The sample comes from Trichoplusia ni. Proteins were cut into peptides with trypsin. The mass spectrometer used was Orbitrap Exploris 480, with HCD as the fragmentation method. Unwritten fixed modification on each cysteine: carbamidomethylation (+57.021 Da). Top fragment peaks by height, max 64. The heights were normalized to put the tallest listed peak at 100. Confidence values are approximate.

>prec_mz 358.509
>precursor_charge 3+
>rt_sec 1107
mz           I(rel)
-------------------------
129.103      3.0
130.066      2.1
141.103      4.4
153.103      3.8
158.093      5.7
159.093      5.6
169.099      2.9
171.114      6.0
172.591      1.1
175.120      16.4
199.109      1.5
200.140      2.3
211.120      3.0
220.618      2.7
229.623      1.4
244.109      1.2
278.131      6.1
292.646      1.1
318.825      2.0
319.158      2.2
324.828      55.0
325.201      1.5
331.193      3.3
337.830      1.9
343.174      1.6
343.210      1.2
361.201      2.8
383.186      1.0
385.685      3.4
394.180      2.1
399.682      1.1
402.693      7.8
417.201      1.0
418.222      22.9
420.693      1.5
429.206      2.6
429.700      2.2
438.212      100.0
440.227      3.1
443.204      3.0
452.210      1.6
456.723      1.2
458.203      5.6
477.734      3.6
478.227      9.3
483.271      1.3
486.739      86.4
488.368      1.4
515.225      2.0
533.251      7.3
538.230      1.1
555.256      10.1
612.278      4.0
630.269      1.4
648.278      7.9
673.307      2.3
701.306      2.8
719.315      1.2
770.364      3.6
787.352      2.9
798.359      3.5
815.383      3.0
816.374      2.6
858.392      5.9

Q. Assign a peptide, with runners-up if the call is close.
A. {"TPARDDGWR": 0.99}

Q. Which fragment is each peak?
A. 141.103 is internal-PA-28 | 158.093 is y1-17 | 159.093 is immonium W | 169.099 is internal-PA | 171.114 is a2 | 172.591 is y2-17^2+ | 175.120 is y1 | 199.109 is b2 | 244.109 is internal-GW | 324.828 is y8^3+ | 325.201 is internal-PAR | 343.174 is internal-ARD | 361.201 is y2 | 394.180 is y6-17^2+ | 402.693 is y6^2+ | 418.222 is y3 | 429.206 is y7-18^2+ | 429.700 is y7-17^2+ | 438.212 is y7^2+ | 440.227 is internal-PARD | 458.203 is internal-ARDD | 477.734 is y8-18^2+ | 478.227 is y8-17^2+ | 486.739 is y8^2+ | 533.251 is y4 | 555.256 is internal-PARDD | 612.278 is internal-PARDDG | 630.269 is y5-18 | 648.278 is y5 | 787.352 is y6-17 | 858.392 is y7-17